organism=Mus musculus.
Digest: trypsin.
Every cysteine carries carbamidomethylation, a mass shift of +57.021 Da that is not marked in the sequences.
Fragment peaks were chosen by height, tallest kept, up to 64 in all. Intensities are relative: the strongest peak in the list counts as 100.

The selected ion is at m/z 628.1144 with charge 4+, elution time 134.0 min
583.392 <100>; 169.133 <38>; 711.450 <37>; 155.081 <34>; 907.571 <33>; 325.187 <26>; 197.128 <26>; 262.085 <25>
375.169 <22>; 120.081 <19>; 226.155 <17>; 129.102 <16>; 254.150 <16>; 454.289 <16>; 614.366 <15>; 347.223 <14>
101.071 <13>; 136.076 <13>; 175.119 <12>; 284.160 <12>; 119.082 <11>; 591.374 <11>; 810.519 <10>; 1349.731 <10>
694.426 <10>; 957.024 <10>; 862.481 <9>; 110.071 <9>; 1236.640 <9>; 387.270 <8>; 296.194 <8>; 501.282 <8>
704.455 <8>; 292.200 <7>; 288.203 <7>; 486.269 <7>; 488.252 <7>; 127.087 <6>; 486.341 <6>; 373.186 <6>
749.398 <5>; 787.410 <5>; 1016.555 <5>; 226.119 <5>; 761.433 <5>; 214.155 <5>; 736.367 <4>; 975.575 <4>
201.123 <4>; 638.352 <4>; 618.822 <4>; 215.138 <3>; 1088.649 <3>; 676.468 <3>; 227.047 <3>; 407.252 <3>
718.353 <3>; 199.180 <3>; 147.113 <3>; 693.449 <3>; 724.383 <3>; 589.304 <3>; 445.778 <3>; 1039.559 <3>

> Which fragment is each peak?
y1 +R: 175.119
y2 +L: 288.203
y3 +V: 387.270
y4 +V: 486.341
y5 +P: 583.392
y5^2: 292.200
y6 +Q: 711.450
y7 +V: 810.519
y8 +P: 907.571
y8^2: 454.289
b2 +TC: 262.085
b3 +L: 375.169
b4 +I: 488.252
b5 +T: 589.304
b6 +F: 736.367
b11: 1236.640
b11^2: 618.822
b12 +I: 1349.731
y6-17: 694.426
y8-17^2: 445.778
b6-18: 718.353
internal PG-28: 127.087
internal PG: 155.081
internal VP-28: 169.133
internal VP: 197.128
internal IT: 215.138
internal QP: 226.119
internal KP: 226.155
internal PGV: 254.150
internal PVQ: 325.187
internal PGAF: 373.186
internal PGAFI: 486.269
Q immonium: 101.071
F immonium: 120.081

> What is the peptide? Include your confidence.
TCLITFKPGAFIPGVPVQPVVLR
Confidence in the match: very strong

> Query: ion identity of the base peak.
You are looking at y5 at m/z 583.392, which corresponds to the last 5 residues (PVVLR), charge 1+.

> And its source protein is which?
Lysophosphatidylcholine acyltransferase 1 (Lpcat1, Q3TFD2), residues 215 to 237.

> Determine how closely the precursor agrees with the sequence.
Calculated m/z: 628.1145; error: -0.2 ppm.

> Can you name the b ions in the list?
b2, b3, b4, b5, b6, b11 and b12.